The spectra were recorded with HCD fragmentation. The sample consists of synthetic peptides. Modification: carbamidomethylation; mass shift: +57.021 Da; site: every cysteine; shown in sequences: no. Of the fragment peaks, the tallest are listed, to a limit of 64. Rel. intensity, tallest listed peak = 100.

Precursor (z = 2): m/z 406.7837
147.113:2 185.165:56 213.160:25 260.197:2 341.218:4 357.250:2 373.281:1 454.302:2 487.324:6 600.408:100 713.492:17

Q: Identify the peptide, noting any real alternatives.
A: VILNLLK
Assignment confidence: confident, 99%
Alternatives: none

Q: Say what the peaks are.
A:
147.113 y1
185.165 a2
213.160 b2
260.197 y2
341.218 internal ILN
357.250 y6++
373.281 y3
454.302 internal ILNL
487.324 y4
600.408 y5
713.492 y6

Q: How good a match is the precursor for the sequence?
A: -0.3 ppm, based on a calculated m/z of 406.7838.

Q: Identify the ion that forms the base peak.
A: It is y5 at m/z 600.408: the last 5 residues (LNLLK), charge 1+.